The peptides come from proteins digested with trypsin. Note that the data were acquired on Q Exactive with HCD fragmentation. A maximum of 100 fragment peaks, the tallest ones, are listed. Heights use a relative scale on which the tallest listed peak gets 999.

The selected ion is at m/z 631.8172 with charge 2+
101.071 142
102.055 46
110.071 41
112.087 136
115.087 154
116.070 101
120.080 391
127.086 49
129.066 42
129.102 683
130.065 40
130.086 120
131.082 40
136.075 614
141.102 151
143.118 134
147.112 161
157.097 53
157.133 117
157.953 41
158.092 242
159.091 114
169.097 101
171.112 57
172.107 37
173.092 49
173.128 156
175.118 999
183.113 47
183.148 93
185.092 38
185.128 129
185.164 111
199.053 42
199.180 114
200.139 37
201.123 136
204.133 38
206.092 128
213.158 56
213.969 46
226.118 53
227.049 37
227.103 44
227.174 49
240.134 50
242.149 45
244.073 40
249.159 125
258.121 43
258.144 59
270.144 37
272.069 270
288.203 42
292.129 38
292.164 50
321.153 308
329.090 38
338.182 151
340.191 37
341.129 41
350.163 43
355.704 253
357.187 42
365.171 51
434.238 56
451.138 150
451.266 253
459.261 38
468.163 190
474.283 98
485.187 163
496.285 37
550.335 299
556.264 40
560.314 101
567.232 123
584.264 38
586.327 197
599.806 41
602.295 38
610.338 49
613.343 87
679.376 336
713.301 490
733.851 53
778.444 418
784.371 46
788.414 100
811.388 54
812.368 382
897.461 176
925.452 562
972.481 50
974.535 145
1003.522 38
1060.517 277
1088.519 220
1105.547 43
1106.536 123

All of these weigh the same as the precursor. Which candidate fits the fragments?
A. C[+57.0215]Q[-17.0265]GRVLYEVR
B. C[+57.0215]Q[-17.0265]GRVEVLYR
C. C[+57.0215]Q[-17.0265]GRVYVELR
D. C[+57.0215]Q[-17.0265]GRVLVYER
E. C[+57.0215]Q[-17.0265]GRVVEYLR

(B)
Matched b and y ions stand at 10 for A, 16 for B, 11 for C, 10 for D and 13 for E.

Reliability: 90%
Annotated peaks: {"y1 +R": 175.118, "y2 +Y": 338.182, "y3 +L": 451.266, "y4 +V": 550.335, "y5 +E": 679.376, "y5++": 340.191, "y6 +V": 778.444, "y8++ +GR": 496.285, "b2 +C[+57.0215]Q[-17.0265]": 272.069, "b3 +G": 329.090, "b4 +R": 485.187, "b5 +V": 584.264, "b6 +E": 713.301, "b7 +V": 812.368, "b8 +L": 925.452, "b9 +Y": 1088.519, "y1-NH3": 158.092, "y2-NH3": 321.153, "y3-NH3": 434.238, "y7-NH3++": 459.261, "y8-NH3": 974.535, "b4-NH3": 468.163, "b5-NH3": 567.232, "a2": 244.073, "a5": 556.264, "a7": 784.371, "a8": 897.461, "a9": 1060.517, "internal VL-CO": 185.164, "internal VL": 213.158, "imm E": 102.055, "imm R-NH3": 112.087, "imm Y": 136.075}